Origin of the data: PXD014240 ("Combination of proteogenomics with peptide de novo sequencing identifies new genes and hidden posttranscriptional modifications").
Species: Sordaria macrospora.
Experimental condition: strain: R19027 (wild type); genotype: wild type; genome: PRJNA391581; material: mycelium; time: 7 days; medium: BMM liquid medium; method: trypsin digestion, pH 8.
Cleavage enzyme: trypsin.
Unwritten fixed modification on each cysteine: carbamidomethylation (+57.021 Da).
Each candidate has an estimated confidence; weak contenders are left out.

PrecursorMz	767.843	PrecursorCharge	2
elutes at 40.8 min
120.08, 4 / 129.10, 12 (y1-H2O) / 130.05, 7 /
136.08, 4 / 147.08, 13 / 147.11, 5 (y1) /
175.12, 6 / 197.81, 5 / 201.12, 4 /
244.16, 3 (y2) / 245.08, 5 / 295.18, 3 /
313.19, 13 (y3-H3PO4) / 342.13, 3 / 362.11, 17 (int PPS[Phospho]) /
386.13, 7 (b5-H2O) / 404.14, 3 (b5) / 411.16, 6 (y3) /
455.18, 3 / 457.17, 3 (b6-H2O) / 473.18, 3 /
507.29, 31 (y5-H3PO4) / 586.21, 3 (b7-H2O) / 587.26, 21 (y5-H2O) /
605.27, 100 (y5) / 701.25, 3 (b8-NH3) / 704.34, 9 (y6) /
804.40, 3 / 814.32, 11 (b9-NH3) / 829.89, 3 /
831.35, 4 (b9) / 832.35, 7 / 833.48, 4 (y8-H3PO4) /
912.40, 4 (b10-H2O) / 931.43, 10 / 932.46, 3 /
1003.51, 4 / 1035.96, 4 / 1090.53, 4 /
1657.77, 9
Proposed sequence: SGSGDAENLVPPS[Phospho]PK
Certainty: confident
Lower-ranked matches: none
Formula: C61H100N17O27P
Monoisotopic mass: 1533.6712 Da
Bonds covered: 6 of 14
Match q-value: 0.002
Protein match: Uncharacterized protein (SMACR_00183, A0A8S9A7U9)
Organism: Sordaria macrospora
Order not fixed by the main ion series: S1-D5, A6-L9